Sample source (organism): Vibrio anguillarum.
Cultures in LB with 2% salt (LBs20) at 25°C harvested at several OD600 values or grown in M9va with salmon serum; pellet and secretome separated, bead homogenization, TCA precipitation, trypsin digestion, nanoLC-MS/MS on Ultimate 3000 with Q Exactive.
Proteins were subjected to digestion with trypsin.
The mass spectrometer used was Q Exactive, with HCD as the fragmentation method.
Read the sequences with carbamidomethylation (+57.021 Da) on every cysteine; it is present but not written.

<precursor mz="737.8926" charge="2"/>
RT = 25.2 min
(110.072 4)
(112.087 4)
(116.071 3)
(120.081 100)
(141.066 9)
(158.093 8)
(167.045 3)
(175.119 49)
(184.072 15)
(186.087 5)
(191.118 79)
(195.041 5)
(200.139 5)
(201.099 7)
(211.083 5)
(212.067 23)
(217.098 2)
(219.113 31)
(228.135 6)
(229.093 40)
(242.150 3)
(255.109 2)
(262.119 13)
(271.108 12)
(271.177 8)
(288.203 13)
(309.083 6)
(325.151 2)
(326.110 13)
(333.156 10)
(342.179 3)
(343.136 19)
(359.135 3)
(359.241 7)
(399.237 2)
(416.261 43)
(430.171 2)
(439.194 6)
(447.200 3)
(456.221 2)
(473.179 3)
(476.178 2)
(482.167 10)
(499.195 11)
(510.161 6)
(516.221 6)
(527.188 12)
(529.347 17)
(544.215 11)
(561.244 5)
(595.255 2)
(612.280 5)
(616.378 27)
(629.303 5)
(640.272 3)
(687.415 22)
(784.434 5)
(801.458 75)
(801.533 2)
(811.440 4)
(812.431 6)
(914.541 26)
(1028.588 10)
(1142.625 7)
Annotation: 175.12: y1 +R; 288.20: y2 +L; 359.24: y3 +A; 416.26: y4 +G; 529.35: y5 +I; 616.38: y6 +S; 687.42: y7 +A; 801.46: y8 +N; 914.54: y9 +I; 1028.59: y10 +N; 1142.63: y11 +N; 219.11: b2 +AF; 333.16: b3 +N; 447.20: b4 +N; 561.24: b5 +N; 158.09: y1-NH3; 271.18: y2-NH3; 399.24: y4-NH3; 784.43: y8-NH3; 430.17: b4-NH3; 544.22: b5-NH3; 191.12: a2; 186.09: int(NA); 200.14: int(NI-CO); 201.10: int(NN-CO); 228.14: int(NI); 229.09: int(NN); 242.15: int(IGA); 262.12: int(FN); 342.18: int(NNI); 343.14: int(NNN); 456.22: int(NNNI); 112.09: imm R-NH3; 120.08: imm F
Likeliest peptide: AFNNNINASIGALR - 99%
Modified residues: none; Elemental formula: C63H103N21O20; Calculated monoisotopic mass: 1473.7688 Da; Precursor mass error: +1.2 ppm; Share of listed intensity explained: 78%; Backbone bonds with an ion: 12 of 13; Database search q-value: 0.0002; Stretches of unproven order: A1-F2